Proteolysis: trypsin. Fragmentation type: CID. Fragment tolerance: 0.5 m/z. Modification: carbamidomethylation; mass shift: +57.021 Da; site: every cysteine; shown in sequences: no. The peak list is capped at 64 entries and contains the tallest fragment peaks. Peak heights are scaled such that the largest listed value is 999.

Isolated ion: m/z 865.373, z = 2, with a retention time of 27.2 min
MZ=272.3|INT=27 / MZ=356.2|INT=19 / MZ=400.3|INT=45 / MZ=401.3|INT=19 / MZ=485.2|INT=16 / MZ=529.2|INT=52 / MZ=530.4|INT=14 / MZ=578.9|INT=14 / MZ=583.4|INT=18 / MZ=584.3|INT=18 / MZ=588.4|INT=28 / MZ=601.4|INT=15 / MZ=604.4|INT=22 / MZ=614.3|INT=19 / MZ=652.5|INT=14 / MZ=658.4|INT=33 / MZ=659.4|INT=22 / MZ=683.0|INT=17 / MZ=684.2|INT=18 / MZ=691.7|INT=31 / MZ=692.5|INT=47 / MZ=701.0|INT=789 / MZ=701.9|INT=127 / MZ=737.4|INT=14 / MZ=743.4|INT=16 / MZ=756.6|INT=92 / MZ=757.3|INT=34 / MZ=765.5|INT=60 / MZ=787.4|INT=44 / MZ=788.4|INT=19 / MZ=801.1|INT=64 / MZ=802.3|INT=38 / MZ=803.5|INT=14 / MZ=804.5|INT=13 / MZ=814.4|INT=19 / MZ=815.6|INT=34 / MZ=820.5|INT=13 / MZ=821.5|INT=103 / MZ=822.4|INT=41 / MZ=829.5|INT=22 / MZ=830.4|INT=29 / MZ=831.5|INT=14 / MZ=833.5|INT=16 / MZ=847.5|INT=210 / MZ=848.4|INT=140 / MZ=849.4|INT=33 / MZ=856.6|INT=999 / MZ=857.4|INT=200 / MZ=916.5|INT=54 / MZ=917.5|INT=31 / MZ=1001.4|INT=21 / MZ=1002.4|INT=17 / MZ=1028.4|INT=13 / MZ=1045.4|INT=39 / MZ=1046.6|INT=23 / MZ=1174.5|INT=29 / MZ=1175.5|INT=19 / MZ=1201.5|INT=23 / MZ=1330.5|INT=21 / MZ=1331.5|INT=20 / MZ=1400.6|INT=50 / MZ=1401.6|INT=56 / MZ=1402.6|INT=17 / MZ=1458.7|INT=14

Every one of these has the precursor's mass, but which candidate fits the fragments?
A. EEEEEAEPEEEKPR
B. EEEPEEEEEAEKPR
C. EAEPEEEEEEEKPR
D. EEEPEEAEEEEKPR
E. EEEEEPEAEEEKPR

Choice C, EAEPEEEEEEEKPR. A count of matched b and y ions gives 9 for A, 11 for B, 17 for C, 14 for D and 10 for E.

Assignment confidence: 0.99
Fragment annotation: y2 272.3; y3 400.3; y4 529.2; y4 13C 530.4; y5 658.4; y11²⁺ 701.0; y12-H2O²⁺ 756.6; y12²⁺ 765.5; y6 787.4; y6 13C 788.4; y13²⁺ 801.1; precursor-H2O²⁺ 856.6; y7 916.5; y7 13C 917.5; y8 1045.4; y8 13C 1046.6; y9 1174.5; y9 13C 1175.5; b10 1201.5; b11 1330.5; b11 13C 1331.5; y11 1400.6